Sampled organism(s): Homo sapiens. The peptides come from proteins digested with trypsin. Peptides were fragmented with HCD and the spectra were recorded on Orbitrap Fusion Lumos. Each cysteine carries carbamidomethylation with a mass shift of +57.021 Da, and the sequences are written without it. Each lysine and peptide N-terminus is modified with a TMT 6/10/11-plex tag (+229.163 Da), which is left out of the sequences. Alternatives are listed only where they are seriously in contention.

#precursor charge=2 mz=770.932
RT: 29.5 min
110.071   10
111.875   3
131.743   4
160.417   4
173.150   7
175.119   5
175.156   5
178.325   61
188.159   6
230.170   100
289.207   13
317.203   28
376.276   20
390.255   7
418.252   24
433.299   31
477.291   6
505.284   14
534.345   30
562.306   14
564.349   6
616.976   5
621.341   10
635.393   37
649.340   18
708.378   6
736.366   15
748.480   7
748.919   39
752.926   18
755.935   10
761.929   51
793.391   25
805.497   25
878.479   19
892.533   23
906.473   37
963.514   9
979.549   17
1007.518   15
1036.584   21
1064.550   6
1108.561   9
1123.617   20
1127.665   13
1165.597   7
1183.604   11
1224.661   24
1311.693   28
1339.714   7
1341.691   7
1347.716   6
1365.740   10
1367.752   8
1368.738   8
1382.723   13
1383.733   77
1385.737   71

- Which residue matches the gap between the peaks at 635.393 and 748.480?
  The step is 113.087; leucine or isoleucine (L/I) has residue mass 113.084 and matches it.

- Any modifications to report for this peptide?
  Negative.

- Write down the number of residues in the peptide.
  A total of 12 residues.

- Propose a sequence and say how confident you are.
  1. STSGSSGLTTGK [0.99]

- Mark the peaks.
  - 230.17: whole tag
- 761.93: precursor-H2O++
- 635.39: y4
- 906.47: b8
- 433.30: y2
- 534.35: y3
- 317.20: b1
- 805.50: y6
- 793.39: b7
- 1224.66: y11
- 418.25: b2
- 892.53: y7
- 1036.58: y9
- 1123.62: y10
- 376.28: y1
- 878.48: a8
- 649.34: b5
- 979.55: y8
- 736.37: b6
- 1007.52: b9
- 505.28: b3
- 562.31: b4
- 289.21: a1
- 621.34: a5
- 1108.56: b10
- 390.26: a2
- 1165.60: b11
- 748.48: y5
- 708.38: a6
- 477.29: a3

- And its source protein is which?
  MICOS complex subunit MIC60 (IMMT, Q16891), residues 34 to 45.

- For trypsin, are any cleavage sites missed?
  Zero missed sites.

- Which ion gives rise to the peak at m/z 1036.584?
  m/z 1036.584 corresponds to y9, i.e. the last 9 residues (GSSGLTTGK), charge 1+.